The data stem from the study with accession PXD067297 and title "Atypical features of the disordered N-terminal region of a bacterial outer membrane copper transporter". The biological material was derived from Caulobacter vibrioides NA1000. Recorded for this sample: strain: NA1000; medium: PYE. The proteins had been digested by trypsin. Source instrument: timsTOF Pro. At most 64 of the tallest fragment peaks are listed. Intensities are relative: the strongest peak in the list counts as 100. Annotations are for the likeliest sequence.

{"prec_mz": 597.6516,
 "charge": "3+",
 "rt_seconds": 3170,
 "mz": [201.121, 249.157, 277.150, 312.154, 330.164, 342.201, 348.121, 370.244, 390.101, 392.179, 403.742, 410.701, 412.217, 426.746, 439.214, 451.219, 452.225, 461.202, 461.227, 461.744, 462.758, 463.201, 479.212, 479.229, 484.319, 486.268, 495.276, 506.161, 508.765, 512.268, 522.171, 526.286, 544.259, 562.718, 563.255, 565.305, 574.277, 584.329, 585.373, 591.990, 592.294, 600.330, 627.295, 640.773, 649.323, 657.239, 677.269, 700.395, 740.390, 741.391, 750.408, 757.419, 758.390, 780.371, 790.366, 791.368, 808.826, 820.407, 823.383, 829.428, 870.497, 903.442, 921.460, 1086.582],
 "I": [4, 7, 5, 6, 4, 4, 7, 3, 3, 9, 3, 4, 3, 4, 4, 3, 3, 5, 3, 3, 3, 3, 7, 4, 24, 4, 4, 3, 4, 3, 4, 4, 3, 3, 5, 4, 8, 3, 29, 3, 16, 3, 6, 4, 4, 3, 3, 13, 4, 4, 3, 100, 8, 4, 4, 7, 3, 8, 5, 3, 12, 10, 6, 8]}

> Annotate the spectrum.
484.32 [y4]; 585.37 [y5]; 700.40 [y6]; 757.42 [y7]; 870.50 [y8]; 486.27 [y9++]; 1086.58 [y10]; 600.33 [y11++]; 277.15 [b2]; 392.18 [b3]; 479.21 [b4]; 592.29 [b5]; 820.41 [b7]; 921.46 [b8]; 370.24 [y3-NH3]; 740.39 [y7-NH3]; 426.75 [y8-H2O++]; 461.20 [b4-H2O]; 574.28 [b5-H2O]; 903.44 [b8-H2O]; 249.16 [a2]; 451.22 [a4]; 591.99 [precursor-NH3+++]; 201.12 [SI internal]; 312.15 [IDT-H2O internal]; 330.16 [IDT internal]; 342.20 [IID internal]

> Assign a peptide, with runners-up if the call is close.
IYDSIIDTIGDTPLVR (99%)

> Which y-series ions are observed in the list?
y4, y5, y6, y7, y8, y9, y10 and y11.

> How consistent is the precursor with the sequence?
By calculation the m/z is 597.6560, which means an error of -7.4 ppm.

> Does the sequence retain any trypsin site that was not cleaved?
No missed sites.